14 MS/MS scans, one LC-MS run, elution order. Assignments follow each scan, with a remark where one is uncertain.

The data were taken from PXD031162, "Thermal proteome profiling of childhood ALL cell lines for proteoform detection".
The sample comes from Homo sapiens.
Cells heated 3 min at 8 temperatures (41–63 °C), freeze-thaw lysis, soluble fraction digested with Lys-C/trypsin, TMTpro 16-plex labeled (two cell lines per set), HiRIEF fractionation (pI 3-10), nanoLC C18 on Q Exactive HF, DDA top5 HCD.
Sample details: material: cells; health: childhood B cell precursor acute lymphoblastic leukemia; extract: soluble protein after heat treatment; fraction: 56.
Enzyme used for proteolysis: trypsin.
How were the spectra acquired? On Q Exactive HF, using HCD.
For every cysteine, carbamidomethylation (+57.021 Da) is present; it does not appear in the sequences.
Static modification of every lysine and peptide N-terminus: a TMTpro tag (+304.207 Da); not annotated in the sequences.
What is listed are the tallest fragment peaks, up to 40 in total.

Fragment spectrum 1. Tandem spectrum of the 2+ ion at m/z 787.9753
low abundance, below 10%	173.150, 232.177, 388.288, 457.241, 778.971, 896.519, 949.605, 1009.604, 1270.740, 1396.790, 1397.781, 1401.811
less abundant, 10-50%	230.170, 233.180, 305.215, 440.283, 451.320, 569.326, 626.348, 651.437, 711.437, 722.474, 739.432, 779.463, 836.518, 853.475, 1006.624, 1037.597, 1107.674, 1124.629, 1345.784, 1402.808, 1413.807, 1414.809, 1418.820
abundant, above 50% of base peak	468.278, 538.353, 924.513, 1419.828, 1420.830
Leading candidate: YTGINAISK, probability 0.99
Explained intensity: 64%
Precursor neutral mass: 1573.936 Da
Residues whose order the peaks leave open: none
Fragment matches: cleaved tag 305.215 | a1 440.283 | y1 451.320 | b1 468.278 | y2 538.353 | b2 569.326 | b3 626.348 | y3 651.437 | a4 711.437 | y4 722.474 | b4 739.432 | precursor-18(2+) 778.971 | precursor-17(2+) 779.463 | y5 836.518 | b5 853.475 | a6 896.519 | b6 924.513 | y6 949.605 | y7 1006.624 | a7 1009.604 | b7 1037.597 | y8 1107.674 | b8 1124.629

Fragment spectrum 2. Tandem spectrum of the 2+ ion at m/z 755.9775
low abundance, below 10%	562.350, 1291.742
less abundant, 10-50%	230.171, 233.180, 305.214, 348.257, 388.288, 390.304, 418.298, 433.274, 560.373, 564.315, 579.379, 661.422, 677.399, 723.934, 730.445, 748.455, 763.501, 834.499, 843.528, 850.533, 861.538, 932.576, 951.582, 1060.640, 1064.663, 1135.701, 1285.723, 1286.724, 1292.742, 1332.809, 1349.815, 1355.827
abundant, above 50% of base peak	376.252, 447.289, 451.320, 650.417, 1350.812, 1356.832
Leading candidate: AALTSIAQK, probability 0.99
Explained intensity: 57%
Precursor neutral mass: 1509.940 Da
Residues whose order the peaks leave open: none
Fragment matches: cleaved tag 305.214 | a1 348.257 | b1 376.252 | b2 447.289 | y1 451.320 | b3 560.373 | y2-17 562.350 | y2 579.379 | y3 650.417 | b4 661.422 | b5-18 730.445 | b5 748.455 | y4 763.501 | b6-18 843.528 | y5 850.533 | b6 861.538 | b7 932.576 | y6 951.582 | b8 1060.640 | y7 1064.663 | y8 1135.701

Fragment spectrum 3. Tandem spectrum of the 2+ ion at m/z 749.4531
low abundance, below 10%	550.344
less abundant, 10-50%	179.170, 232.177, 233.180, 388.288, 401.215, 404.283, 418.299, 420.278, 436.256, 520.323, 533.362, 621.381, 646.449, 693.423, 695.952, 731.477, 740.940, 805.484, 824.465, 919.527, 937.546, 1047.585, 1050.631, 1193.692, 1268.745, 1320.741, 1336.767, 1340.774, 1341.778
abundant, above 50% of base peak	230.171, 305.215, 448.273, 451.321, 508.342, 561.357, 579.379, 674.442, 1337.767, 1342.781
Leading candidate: E[Methyl]LLMNQK, probability 0.90
Explained intensity: 54%
Precursor neutral mass: 1496.892 Da
Residues whose order the peaks leave open: none
Fragment matches: cleaved tag 305.215 | a1 420.278 | b1 448.273 | y1 451.321 | a2 533.362 | b2 561.357 | y2 579.379 | a3 646.449 | b3 674.442 | y3 693.423 | precursor-17(2+) 740.940 | b4 805.484 | y4 824.465 | b5 919.527 | y5 937.546 | b6 1047.585 | y6 1050.631

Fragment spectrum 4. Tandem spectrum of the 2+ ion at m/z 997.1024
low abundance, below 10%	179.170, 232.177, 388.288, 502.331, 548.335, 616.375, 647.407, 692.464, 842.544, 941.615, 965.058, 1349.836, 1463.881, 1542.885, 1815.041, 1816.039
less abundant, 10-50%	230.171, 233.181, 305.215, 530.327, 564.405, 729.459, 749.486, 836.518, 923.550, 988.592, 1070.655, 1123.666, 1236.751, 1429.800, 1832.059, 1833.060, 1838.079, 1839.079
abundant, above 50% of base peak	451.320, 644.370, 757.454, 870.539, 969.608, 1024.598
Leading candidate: PQNILVTSSGQIK, probability 0.99
Explained intensity: 80%
Precursor neutral mass: 1992.190 Da
Residues whose order the peaks leave open: P1-Q2
Fragment matches: cleaved tag 305.215 | y1 451.320 | a2 502.331 | b2 530.327 | y2 564.405 | a3 616.375 | b3 644.370 | y3 692.464 | a4 729.459 | y4 749.486 | b4 757.454 | y5 836.518 | a5 842.544 | b5 870.539 | y6 923.550 | a6 941.615 | b6 969.608 | precursor-17(2+) 988.592 | y7 1024.598 | b7 1070.655 | y8 1123.666 | y9 1236.751 | y10 1349.836 | b11 1429.800 | y11 1463.881 | b12 1542.885

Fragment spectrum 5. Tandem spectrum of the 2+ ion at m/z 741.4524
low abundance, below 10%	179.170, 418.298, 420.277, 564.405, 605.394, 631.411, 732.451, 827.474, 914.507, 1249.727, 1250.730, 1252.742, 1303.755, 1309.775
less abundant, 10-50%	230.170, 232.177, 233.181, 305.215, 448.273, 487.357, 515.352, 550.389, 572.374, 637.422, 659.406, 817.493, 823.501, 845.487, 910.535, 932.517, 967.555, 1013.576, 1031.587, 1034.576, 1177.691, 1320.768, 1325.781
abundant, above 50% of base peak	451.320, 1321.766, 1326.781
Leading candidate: PLGSWSVK, probability 0.99
Explained intensity: 52%
Precursor neutral mass: 1480.890 Da
Residues whose order the peaks leave open: P1-L2
Fragment matches: cleaved tag 305.215 | y1 451.320 | a2 487.357 | b2 515.352 | y2 550.389 | b3 572.374 | a4 631.411 | y3 637.422 | b4 659.406 | precursor-18(2+) 732.451 | a5 817.493 | y4 823.501 | b5-18 827.474 | b5 845.487 | y5 910.535 | b6-18 914.507 | b6 932.517 | y6 967.555 | b7-18 1013.576 | b7 1031.587

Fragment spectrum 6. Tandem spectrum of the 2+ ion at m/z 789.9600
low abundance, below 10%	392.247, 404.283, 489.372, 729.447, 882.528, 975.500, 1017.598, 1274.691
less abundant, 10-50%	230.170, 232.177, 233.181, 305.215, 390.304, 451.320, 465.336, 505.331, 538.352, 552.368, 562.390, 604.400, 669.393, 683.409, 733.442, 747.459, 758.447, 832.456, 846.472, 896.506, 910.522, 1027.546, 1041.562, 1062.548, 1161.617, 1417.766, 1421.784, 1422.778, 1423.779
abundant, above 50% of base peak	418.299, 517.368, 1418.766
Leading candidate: LVSE[Methyl]YMSK, probability 0.90
Explained intensity: 49%
Precursor neutral mass: 1577.905 Da
Residues whose order the peaks leave open: none
Fragment matches: cleaved tag 305.215 | a1 390.304 | b1 418.299 | y1 451.320 | a2 489.372 | b2 517.368 | y2 538.352 | b3 604.400 | y3 669.393 | b4-18 729.447 | b4 747.459 | y4 832.456 | a5 882.528 | b5 910.522 | b6 1041.562 | y6 1062.548 | y7 1161.617

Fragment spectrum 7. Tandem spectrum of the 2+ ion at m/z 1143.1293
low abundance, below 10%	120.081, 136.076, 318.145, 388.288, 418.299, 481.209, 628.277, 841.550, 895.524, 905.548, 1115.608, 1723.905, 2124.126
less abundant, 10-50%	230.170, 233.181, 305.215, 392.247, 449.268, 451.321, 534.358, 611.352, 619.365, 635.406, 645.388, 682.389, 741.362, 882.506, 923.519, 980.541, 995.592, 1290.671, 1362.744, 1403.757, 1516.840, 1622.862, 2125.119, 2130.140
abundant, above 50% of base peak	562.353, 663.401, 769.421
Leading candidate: SGITPYGYFLISACK, probability 0.99
Explained intensity: 85%
Precursor neutral mass: 2284.244 Da
Residues whose order the peaks leave open: P5-Y6, Y8-F9
Fragment matches: immonium F 120.081 | immonium Y 136.076 | cleaved tag 305.215 | int. PYG 318.145 | b1 392.247 | b2 449.268 | y1 451.321 | int. PYGY 481.209 | a3 534.358 | b3 562.353 | y2 611.352 | int. PYGYF 628.277 | a4 635.406 | b4-18 645.388 | b4 663.401 | y3 682.389 | int. PYGYFL 741.362 | y4 769.421 | y5 882.506 | a6 895.524 | b6 923.519 | b7 980.541 | y6 995.592 | b9 1290.671 | y9 1362.744 | b10 1403.757 | b11 1516.840 | y11 1622.862 | y12 1723.905

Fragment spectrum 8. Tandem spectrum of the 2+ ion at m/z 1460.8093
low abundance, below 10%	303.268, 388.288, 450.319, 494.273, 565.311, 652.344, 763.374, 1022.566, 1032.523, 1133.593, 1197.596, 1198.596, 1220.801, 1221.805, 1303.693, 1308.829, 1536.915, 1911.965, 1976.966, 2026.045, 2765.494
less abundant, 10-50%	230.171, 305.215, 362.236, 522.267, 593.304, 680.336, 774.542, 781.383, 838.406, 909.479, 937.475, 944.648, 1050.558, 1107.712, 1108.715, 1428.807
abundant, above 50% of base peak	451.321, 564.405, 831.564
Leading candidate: GCASTGVIM[Oxidation]SVNNSLYLGPILK at M+2, probability 0.98
Explained intensity: 86%
Precursor neutral mass: 2919.604 Da (M+2 peak)
Residues whose order the peaks leave open: S10-S14, P19-I20
Fragment matches: cleaved tag 305.215 | b1 362.236 | y1 451.321 | a2 494.273 | b2 522.267 | y2 564.405 | a3 565.311 | b3 593.304 | a4 652.344 | b4 680.336 | b5-18 763.374 | y4 774.542 | b5 781.383 | y5 831.564 | b6 838.406 | a7 909.479 | b7 937.475 | y6 944.648 | a8 1022.566 | b8 1050.558 | y7 1107.712 | y7 iso1 1108.715 | b9-64 1133.593 | b9 1197.596 | b9 iso1 1198.596 | y8 1220.801 | y8 iso1 1221.805

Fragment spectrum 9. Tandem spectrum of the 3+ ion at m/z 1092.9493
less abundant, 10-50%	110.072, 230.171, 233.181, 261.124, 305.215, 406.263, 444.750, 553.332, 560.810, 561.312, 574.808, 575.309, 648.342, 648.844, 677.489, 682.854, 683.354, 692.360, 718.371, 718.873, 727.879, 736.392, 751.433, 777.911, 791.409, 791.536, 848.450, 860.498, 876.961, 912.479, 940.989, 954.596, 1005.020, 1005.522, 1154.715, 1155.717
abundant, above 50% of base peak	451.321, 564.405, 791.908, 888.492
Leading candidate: TFPTHPYFSAQLGAGQLSLYNILK at M+2, probability 0.70; or TFPTHPYFSAQ[Deamidated]LGAGQLSLYNILK at M+1, probability 0.30
Precursor neutral mass: 3275.826 Da (M+2 peak)
Fragment matches, taking the likeliest candidate: immonium H 110.072 | int. PY 261.124 | cleaved tag 305.215 | b1 406.263 | b5(2+) 444.750 | y1 451.321 | b2 553.332 | y2 564.405 | b7(2+) 574.808 | b7(2+) iso1 575.309 | b8(2+) 648.342 | b8(2+) iso1 648.844 | y3 677.489 | b9-18(2+) 682.854 | b9-18(2+) iso1 683.354 | b10-18(2+) 718.371 | b10-18(2+) iso1 718.873 | b4 751.433 | b11(2+) 791.409 | y4 791.536 | b11(2+) iso1 791.908 | a5 860.498 | b5 888.492 | y5 954.596 | y7 1154.715 | y7 iso1 1155.717

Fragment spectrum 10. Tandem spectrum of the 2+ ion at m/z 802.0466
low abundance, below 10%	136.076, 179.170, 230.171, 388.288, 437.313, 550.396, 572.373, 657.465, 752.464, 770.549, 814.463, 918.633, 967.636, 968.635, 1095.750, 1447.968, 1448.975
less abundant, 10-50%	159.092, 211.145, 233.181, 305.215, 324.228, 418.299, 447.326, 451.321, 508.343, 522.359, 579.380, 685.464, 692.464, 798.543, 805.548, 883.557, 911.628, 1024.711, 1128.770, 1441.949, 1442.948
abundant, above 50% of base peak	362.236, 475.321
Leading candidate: GIPLIILAGK, probability 0.99
Explained intensity: 75%
Precursor neutral mass: 1602.079 Da
Residues whose order the peaks leave open: none
Fragment matches: int. IP 211.145 | cleaved tag 305.215 | int. IPL 324.228 | b1 362.236 | int. IPLI 437.313 | a2 447.326 | y1 451.321 | b2 475.321 | y2 508.343 | int. PLIIL 550.396 | b3 572.373 | y3 579.380 | a4 657.465 | b4 685.464 | y4 692.464 | a5 770.549 | b5 798.543 | y5 805.548 | b6 911.628 | y6 918.633 | b7 1024.711 | b8 1095.750 | y8 1128.770

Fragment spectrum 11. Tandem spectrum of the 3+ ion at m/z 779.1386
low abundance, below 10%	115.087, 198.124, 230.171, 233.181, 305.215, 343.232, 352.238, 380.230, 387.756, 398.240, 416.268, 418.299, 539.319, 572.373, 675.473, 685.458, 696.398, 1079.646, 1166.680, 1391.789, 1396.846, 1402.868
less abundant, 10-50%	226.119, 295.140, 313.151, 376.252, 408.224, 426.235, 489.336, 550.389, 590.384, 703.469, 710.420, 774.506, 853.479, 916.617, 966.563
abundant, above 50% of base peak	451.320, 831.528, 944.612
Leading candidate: AITIAGIPQSIIE[Methyl]CVK, probability 0.90
Explained intensity: 88%
Precursor neutral mass: 2334.394 Da
Residues whose order the peaks leave open: P8-Q9
Fragment matches: int. PQ-28 198.124 | int. PQ 226.119 | int. PQS-18 295.140 | cleaved tag 305.215 | int. PQS 313.151 | b1 376.252 | int. IPQS 426.235 | y1 451.320 | b2 489.336 | int. PQSII 539.319 | y2 550.389 | b3-18 572.373 | b3 590.384 | a4 675.473 | b4-18 685.458 | y9(2+) 696.398 | b4 703.469 | y3 710.420 | b5 774.506 | b6 831.528 | y4 853.479 | a7 916.617 | b7 944.612 | y5 966.563 | y6 1079.646 | y7 1166.680 | y9 1391.789

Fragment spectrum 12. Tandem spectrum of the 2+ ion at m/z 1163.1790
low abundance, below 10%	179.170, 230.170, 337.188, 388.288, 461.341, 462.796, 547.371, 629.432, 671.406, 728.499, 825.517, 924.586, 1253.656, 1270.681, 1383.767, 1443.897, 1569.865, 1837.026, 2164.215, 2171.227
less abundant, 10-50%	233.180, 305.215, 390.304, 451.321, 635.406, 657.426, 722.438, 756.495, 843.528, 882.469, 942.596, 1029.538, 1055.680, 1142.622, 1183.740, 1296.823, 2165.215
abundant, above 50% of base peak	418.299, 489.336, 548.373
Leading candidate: LAPAVSVLQLFCSSPK, probability 0.99
Explained intensity: 88%
Precursor neutral mass: 2324.343 Da
Residues whose order the peaks leave open: P3-A4
Fragment matches: cleaved tag 305.215 | a1 390.304 | b1 418.299 | y1 451.321 | a2 461.341 | b2 489.336 | y2 548.373 | a4 629.432 | y3 635.406 | b4 657.426 | y4 722.438 | a5 728.499 | b5 756.495 | b6-18 825.517 | b6 843.528 | y5 882.469 | b7-18 924.586 | b7 942.596 | y6 1029.538 | b8 1055.680 | y7 1142.622 | b9 1183.740 | y8-17 1253.656 | y8 1270.681 | b10 1296.823 | y9 1383.767 | b11 1443.897 | y11 1569.865 | y14 1837.026

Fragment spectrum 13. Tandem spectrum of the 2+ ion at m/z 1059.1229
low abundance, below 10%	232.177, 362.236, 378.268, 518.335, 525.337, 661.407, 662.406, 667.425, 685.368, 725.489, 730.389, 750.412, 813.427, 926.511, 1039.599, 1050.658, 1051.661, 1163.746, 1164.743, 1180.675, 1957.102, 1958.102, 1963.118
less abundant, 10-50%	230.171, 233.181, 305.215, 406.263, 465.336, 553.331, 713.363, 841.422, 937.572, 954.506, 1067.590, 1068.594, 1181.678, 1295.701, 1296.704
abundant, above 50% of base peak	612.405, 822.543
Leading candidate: no reliable match
Precursor neutral mass: 2116.231 Da

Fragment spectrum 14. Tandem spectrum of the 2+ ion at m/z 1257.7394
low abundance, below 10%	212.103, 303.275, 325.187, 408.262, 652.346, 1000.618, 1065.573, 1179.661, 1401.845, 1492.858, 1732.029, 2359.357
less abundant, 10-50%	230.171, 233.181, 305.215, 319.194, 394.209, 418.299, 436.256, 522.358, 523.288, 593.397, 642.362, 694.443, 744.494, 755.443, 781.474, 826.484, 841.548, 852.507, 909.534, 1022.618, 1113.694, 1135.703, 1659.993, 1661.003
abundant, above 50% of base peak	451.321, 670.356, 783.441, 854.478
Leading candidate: MSFIAPNLSIIIGASTAAK at M+1, probability 0.95
Explained intensity: 80%
Precursor neutral mass: 2513.464 Da (M+1 peak)
Residues whose order the peaks leave open: P6-N7, L8-I10
Fragment matches: int. PN 212.103 | cleaved tag 305.215 | int. PNL 325.187 | a1 408.262 | b1 436.256 | y1 451.321 | y2 522.358 | b2 523.288 | y3 593.397 | a3 642.362 | b3-18 652.346 | b3 670.356 | y4 694.443 | a4 755.443 | y5 781.474 | b4 783.441 | a5 826.484 | y6 852.507 | b5 854.478 | y7 909.534 | y8 1022.618 | b7 1065.573 | y9 1135.703 | y14 1659.993 | y14 iso1 1661.003